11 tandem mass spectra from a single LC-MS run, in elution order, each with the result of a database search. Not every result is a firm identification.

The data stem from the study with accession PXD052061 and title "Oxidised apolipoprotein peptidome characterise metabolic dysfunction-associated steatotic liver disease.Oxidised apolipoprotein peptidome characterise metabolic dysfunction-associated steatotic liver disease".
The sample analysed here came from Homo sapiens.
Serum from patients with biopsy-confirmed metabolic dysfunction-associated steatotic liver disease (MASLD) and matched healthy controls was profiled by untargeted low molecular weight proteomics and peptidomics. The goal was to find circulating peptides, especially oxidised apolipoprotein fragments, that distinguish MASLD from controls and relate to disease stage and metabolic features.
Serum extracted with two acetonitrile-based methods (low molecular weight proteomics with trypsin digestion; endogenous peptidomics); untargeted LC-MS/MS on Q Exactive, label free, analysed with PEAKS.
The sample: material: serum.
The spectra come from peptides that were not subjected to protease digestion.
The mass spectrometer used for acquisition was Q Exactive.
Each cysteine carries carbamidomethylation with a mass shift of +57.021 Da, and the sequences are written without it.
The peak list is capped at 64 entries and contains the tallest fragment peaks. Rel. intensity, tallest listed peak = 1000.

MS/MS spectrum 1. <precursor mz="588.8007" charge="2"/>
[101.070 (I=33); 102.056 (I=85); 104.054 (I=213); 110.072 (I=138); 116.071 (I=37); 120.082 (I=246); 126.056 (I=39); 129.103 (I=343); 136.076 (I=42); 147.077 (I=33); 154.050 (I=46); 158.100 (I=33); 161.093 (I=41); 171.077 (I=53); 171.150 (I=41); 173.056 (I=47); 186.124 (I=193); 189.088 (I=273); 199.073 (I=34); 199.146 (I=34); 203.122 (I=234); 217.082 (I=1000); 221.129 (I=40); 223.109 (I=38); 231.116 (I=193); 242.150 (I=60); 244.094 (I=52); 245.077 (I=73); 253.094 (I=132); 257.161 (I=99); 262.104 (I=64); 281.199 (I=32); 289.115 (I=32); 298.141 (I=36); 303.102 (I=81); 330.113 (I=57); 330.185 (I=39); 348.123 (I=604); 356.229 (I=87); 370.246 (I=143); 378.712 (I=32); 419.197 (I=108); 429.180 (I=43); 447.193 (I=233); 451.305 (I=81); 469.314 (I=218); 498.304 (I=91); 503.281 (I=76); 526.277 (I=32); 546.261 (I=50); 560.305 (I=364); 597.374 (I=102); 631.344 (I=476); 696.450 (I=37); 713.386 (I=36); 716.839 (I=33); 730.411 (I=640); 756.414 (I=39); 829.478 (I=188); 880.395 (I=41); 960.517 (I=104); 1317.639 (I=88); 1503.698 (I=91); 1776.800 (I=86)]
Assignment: SEMVVAGKLQD
Probability correct: 99%
Ions assigned: 217.082: b2 | 730.411: y7 | 348.123: b3 | 631.344: y6 | 560.305: y5 | 189.088: a2 | 203.122: int. MV-CO | 447.193: b4 | 104.054: Imm-M | 231.116: int. MV | 186.124: int. GK | 829.478: y8 | 370.246: int. KLQ | 419.197: a4 | 960.517: y9 | 257.161: int. AGK | 356.229: int. VAGK | 102.056: Imm-E | 503.281: y4 | 245.077: y2-NH3 | 262.104: y2 | 242.150: int. LQ | 330.113: b3-H2O | 244.094: y2-H2O | 546.261: b5 | 429.180: b4-H2O | 171.150: int. VV-CO | 330.185: int. MVV | 713.386: y7-NH3 | 199.073: b2-H2O | 199.146: int. VV | 101.070: Imm-Q

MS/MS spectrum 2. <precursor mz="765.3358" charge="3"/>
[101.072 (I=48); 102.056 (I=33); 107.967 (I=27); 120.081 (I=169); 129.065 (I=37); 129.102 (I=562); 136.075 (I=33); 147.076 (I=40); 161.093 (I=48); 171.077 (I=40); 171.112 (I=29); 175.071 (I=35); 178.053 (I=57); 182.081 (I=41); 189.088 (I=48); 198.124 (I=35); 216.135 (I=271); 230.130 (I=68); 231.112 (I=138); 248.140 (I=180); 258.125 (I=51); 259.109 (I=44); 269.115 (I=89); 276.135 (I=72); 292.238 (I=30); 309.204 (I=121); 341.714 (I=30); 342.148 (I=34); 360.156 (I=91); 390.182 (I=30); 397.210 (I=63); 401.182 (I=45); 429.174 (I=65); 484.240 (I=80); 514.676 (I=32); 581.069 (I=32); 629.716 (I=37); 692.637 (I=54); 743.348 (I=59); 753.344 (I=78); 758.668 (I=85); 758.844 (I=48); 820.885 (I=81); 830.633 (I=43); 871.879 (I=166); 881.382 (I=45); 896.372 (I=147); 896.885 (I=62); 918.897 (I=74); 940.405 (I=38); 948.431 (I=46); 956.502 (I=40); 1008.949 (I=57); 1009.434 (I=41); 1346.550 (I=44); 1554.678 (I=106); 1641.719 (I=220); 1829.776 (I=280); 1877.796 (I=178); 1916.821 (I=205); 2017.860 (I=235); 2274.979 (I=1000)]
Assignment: YITSDCGHTWRQVFEEEH
Probability correct: 50%
Also possible: other (prob. 50%)
Ions assigned: 1829.776: y14 | 2017.860: y16 | 1916.821: y15 | 120.081: Imm-F | 753.344: b12²⁺ | 101.072: Imm-Q | 1009.434: y16²⁺ | 136.075: Imm-Y | 102.056: Imm-E

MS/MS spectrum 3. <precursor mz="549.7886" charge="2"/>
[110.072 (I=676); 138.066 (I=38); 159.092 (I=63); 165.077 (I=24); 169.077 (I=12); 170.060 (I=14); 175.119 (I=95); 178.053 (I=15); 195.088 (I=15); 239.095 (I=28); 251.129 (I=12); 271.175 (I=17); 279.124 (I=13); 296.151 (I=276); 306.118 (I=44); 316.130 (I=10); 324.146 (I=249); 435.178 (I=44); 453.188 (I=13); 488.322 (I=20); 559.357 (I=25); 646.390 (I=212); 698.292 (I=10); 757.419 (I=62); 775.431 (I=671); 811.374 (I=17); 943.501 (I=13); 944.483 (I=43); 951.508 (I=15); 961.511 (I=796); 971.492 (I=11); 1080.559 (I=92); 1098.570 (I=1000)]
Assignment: HWESASLLR
Probability correct: 99%
Ions assigned: 1098.570: precursor | 961.511: y8 | 110.072: Imm-H | 775.431: y7 | 296.151: a2 | 324.146: b2 | 646.390: y6 | 175.119: y1 | 159.092: Imm-W | 757.419: y7-H2O | 435.178: b3-H2O | 944.483: y8-NH3 | 559.357: y5 | 488.322: y4 | 271.175: y2-NH3 | 811.374: b7 | 453.188: b3 | 943.501: y8-H2O | 698.292: b6 | 316.130: int. WE

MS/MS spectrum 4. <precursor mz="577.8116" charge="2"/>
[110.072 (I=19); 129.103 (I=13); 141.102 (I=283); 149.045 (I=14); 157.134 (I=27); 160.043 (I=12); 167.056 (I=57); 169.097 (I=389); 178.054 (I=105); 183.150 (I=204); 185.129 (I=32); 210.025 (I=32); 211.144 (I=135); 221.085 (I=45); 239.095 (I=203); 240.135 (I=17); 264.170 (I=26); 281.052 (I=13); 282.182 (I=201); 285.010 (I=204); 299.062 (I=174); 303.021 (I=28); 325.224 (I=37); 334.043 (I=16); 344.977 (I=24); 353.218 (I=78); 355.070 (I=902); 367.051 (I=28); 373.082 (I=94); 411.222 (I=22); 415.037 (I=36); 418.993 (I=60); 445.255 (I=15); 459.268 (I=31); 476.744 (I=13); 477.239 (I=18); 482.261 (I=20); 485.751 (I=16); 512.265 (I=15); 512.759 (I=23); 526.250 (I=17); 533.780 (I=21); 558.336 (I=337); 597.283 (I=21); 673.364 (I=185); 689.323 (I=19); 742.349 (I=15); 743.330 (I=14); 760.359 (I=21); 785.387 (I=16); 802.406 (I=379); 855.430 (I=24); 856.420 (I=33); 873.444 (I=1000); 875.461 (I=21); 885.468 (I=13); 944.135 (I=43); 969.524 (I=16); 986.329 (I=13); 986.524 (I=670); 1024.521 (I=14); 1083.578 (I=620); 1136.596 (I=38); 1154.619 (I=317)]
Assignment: APLAEDVRGNL
Probability correct: 99%
Ions assigned: 873.444: y8 | 986.524: y9 | 1083.578: y10 | 169.097: b2 | 802.406: y7 | 558.336: y5 | 1154.619: precursor | 141.102: a2 | 183.150: int. PL-CO | 282.182: b3 | 673.364: y6 | 211.144: int. PL | 353.218: b4 | 325.224: a4 | 856.420: y8-NH3 | 185.129: int. LA | 459.268: y4 | 157.134: int. LA-CO | 264.170: b3-H2O | 855.430: y8-H2O | 411.222: int. PLAE | 533.780: y10-NH3²⁺ | 597.283: b6 | 482.261: b5 | 526.250: int. PLAED | 512.265: b10²⁺

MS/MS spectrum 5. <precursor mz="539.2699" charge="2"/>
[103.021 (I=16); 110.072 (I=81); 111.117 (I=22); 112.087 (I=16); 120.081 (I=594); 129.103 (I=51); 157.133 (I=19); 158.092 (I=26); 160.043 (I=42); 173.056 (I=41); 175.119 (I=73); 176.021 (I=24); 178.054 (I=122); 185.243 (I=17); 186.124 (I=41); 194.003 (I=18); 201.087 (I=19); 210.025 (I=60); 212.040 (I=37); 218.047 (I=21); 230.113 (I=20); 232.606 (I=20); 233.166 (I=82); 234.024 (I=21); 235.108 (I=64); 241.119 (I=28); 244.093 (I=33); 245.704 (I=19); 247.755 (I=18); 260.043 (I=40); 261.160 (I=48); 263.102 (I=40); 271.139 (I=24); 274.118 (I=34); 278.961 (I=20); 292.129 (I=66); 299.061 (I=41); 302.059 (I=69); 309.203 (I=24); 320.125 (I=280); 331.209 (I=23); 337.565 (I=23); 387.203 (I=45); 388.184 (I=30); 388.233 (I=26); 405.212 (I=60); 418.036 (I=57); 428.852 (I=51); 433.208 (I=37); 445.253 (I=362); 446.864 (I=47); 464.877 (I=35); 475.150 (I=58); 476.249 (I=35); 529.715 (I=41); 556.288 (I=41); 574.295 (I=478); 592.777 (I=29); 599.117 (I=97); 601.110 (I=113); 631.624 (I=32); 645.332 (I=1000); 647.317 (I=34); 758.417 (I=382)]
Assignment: GDFLAEGGGVR
Probability correct: 98%
Ions assigned: 645.332: y7 | 120.081: Imm-F | 574.295: y6 | 758.417: y8 | 445.253: y5 | 320.125: b3 | 233.166: int. FL-CO | 175.119: y1 | 292.129: a3 | 235.108: int. DF-CO | 405.212: a4 | 261.160: int. FL | 556.288: y6-H2O | 173.056: b2 | 263.102: int. DF | 433.208: b4 | 244.093: int. EGG | 158.092: y1-NH3 | 388.233: y4 | 271.139: int. GGGV | 331.209: y3 | 201.087: int. AE | 112.087: Imm-R-NH3

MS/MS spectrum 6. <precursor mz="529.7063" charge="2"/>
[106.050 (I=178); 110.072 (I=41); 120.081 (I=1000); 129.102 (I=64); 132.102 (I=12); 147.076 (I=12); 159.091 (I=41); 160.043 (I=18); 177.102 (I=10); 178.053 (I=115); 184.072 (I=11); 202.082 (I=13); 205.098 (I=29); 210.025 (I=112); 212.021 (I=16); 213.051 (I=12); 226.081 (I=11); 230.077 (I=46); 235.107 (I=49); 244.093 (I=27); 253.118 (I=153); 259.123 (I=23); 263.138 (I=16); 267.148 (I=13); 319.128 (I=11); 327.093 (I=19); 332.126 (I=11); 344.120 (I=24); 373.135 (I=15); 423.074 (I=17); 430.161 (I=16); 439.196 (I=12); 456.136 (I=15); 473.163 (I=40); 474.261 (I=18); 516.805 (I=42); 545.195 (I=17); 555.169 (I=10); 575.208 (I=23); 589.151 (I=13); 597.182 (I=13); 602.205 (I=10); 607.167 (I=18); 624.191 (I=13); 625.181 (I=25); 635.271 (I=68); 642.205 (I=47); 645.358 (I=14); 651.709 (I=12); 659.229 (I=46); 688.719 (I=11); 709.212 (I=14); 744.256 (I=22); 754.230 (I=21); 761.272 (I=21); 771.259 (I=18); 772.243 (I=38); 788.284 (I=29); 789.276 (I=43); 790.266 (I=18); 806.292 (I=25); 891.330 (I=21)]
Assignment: NDNEEGFFS
Probability correct: 98%
Ions assigned: 120.081: Imm-F | 106.050: y1 | 253.118: y2 | 235.107: y2-H2O | 642.205: b6-NH3 | 659.229: b6 | 230.077: b2 | 789.276: b7-NH3 | 473.163: b4 | 788.284: b7-H2O | 205.098: int. GF | 244.093: int. NE | 806.292: b7 | 344.120: b3 | 327.093: b3-NH3 | 456.136: b4-NH3 | 373.135: int. NEE | 202.082: a2 | 213.051: b2-NH3 | 439.196: y4-H2O | 226.081: int. NE-H2O | 177.102: int. GF-CO | 602.205: b5

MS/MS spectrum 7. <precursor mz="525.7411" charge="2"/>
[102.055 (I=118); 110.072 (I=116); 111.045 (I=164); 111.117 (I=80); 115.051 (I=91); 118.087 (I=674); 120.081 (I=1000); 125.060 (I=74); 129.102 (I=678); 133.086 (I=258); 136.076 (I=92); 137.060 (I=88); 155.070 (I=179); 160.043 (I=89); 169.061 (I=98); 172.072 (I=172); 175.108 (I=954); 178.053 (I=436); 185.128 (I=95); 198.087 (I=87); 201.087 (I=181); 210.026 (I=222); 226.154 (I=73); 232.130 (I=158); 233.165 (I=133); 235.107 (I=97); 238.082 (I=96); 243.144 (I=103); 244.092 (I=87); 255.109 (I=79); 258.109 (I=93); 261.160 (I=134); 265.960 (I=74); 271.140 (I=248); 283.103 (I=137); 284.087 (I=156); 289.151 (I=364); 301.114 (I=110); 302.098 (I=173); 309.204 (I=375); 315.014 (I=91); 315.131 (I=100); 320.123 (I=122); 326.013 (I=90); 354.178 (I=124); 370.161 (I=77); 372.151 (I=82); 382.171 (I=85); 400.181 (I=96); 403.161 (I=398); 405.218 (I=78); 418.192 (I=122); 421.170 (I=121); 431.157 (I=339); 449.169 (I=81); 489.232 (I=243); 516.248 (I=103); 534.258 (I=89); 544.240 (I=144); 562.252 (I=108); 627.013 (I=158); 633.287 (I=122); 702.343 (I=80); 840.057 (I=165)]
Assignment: EGDFLAEGGGV
Probability correct: 99%
Ions assigned: 120.081: Imm-F | 175.108: y2 | 118.087: y1 | 289.151: y4 | 431.157: b4-H2O | 271.140: y4-H2O | 489.232: y6 | 201.087: int. AE | 302.098: b3 | 172.072: int. GGG | 232.130: y3 | 284.087: b3-H2O | 544.240: b5-H2O | 261.160: int. FL | 233.165: int. FL-CO | 418.192: y5 | 633.287: b6 | 320.123: int. GDF | 421.170: a4 | 102.055: a1 | 301.114: int. EGGG | 562.252: b5 | 315.131: int. AEGG | 169.061: b2-H2O | 400.181: y5-H2O | 185.128: int. LA | 258.109: int. AEG | 115.051: int. GG | 534.258: a5 | 244.092: int. EGG | 449.169: b4

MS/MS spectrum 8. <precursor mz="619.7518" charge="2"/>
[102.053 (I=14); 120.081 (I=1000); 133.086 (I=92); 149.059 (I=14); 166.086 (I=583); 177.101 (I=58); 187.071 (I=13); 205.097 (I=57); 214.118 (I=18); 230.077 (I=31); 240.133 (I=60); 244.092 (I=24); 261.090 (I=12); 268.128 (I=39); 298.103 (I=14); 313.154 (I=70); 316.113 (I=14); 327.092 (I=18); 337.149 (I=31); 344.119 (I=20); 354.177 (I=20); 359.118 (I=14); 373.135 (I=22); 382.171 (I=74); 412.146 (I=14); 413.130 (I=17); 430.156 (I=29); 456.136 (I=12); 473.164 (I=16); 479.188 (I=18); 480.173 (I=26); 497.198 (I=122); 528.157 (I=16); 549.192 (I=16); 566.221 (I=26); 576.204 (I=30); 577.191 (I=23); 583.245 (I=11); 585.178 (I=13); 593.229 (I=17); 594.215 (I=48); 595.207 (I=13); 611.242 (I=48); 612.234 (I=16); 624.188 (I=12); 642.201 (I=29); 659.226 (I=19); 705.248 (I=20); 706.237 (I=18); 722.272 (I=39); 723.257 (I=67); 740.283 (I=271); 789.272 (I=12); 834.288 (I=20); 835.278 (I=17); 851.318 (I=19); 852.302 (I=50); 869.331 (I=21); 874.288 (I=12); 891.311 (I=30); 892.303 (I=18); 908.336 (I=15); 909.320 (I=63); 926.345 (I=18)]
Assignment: [Gln->pyro-Glu]-QGVNDNEEGFF
Probability correct: 99%
Ions assigned: 120.081: Imm-F | 166.086: y1 | 740.283: b7 | 497.198: b5 | 382.171: b4 | 313.154: y2 | 723.257: b7-NH3 | 909.320: b9-NH3 | 240.133: a3 | 177.101: int. GF-CO | 205.097: int. GF | 852.302: b8-NH3 | 594.215: b6-NH3 | 611.242: b6 | 722.272: b7-H2O | 268.128: b3 | 230.077: int. ND | 430.156: int. NEEG | 480.173: b5-NH3 | 244.092: int. NE | 373.135: int. NEE | 869.331: b8 | 354.177: a4 | 344.119: int. NDN | 851.318: b8-H2O | 214.118: int. VN | 926.345: b9 | 479.188: b5-H2O | 593.229: b6-H2O | 473.164: int. NDNE | 908.336: b9-H2O | 359.118: int. DNE | 316.113: int. EEG | 298.103: int. EEG-H2O | 187.071: int. EG | 583.245: a6

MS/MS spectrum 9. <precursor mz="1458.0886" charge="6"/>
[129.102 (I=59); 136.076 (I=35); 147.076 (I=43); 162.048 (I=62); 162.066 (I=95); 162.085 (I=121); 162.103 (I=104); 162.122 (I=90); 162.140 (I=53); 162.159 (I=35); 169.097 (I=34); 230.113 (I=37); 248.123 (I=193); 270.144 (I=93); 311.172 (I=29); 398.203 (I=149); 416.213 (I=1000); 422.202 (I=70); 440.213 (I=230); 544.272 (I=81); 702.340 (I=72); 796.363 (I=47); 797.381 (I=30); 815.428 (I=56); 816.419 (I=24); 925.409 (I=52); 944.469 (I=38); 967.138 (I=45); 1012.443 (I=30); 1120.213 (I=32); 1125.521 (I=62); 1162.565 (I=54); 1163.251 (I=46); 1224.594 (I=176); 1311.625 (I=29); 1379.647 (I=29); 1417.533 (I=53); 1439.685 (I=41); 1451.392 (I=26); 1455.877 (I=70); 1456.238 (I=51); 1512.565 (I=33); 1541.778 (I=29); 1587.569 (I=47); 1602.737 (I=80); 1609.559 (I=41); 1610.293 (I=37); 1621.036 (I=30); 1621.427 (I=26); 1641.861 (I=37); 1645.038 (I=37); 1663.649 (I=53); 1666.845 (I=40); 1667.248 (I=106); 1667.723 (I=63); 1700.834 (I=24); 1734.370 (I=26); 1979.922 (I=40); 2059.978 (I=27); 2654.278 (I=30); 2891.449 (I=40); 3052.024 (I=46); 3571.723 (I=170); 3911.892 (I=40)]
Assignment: no confident match

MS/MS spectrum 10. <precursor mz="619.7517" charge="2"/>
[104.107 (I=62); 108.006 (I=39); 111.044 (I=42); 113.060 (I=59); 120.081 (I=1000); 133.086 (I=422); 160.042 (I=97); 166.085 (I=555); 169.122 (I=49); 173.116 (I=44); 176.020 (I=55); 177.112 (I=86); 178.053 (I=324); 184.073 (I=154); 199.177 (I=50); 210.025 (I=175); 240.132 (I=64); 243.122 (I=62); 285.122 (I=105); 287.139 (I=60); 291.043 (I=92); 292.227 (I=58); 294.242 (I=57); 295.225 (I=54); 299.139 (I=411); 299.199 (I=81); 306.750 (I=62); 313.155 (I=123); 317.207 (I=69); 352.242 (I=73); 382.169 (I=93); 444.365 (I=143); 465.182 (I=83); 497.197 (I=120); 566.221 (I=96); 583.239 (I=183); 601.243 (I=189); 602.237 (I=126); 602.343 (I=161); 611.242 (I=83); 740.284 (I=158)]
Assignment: [Gln->pyro-Glu]-QGVNDNEEGFF
Probability correct: 95%
Ions assigned: 120.081: Imm-F | 166.085: y1 | 740.284: b7 | 313.155: y2 | 497.197: b5 | 382.169: b4 | 611.242: b6 | 240.132: a3

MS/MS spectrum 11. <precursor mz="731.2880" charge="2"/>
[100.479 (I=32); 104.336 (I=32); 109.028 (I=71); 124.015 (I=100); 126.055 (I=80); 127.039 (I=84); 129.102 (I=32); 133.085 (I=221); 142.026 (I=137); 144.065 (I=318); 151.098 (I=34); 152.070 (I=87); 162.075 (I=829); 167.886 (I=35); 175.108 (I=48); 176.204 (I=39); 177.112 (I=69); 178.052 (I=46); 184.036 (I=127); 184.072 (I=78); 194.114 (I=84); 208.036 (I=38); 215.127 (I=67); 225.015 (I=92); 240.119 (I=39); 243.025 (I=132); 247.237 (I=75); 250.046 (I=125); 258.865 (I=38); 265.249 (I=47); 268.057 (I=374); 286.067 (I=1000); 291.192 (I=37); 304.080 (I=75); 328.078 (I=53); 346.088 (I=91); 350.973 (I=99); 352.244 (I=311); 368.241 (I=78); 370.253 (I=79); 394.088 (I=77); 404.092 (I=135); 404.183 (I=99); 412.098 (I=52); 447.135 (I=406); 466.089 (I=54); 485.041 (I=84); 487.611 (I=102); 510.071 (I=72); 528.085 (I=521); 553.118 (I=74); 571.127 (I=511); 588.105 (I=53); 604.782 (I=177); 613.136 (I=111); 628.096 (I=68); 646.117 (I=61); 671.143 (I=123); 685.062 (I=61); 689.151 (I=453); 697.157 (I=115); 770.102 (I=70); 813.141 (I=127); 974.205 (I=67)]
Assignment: none found